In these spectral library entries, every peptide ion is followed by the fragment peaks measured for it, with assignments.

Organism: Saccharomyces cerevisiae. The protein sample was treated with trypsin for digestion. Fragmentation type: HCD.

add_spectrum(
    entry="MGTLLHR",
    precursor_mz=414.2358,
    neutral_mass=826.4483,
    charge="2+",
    mz_values=[74.061, 84.045, 84.081, 86.097, 101.072, 102.056, 104.054, 110.072, 120.082, 129.103, 130.051, 130.087, 136.077, 143.119, 147.078, 147.114, 171.115, 172.073, 173.130, 175.121, 195.090, 200.142, 228.137, 240.137, 248.163, 258.148, 270.123, 327.206, 345.217, 360.203, 419.209, 425.267, 459.273, 476.230, 531.281, 543.331, 577.279, 659.390, 696.422, 716.412],
    intensity_values=[7, 16, 22, 100, 10, 12, 12, 17, 5, 20, 9, 9, 9, 5, 8, 15, 10, 5, 21, 14, 6, 4, 6, 7, 8, 8, 4, 5, 14, 5, 6, 5, 12, 5, 5, 10, 6, 7, 6, 18],
    label=["immonium T", "", "", "immonium L/I", "", "", "immonium M", "immonium H", "", "", "", "", "", "", "", "", "", "", "", "y_1", "", "", "", "", "", "", "", "", "", "", "", "y_3", "", "", "", "", "", "", "y_6", ""]
)
Certainty: 90%

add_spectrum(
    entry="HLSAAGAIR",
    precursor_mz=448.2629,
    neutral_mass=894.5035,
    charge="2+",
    mz_values=[84.045, 84.081, 86.097, 88.040, 110.072, 120.082, 129.103, 130.087, 136.077, 147.114, 158.094, 169.135, 173.507, 175.121, 178.136, 186.126, 202.121, 204.136, 215.141, 217.139, 223.158, 237.126, 244.168, 246.184, 251.153, 262.154, 263.142, 272.175, 335.178, 349.194, 404.219, 409.223, 456.298, 524.251, 627.364, 645.374, 656.379, 698.401, 712.316, 758.459],
    intensity_values=[12, 50, 100, 11, 92, 10, 58, 22, 18, 50, 20, 12, 20, 38, 9, 16, 16, 85, 11, 25, 64, 13, 18, 13, 50, 9, 26, 15, 30, 8, 32, 8, 9, 10, 13, 89, 11, 9, 16, 37],
    label=["", "", "immonium L/I", "", "immonium H", "", "", "", "", "", "y_1-NH3", "", "", "y_1", "", "", "", "", "", "", "a_2", "", "", "", "b_2", "", "", "", "", "", "", "b_4", "", "", "y_7-H2O", "y_7", "", "", "", "y_8"]
)
Certainty: 99%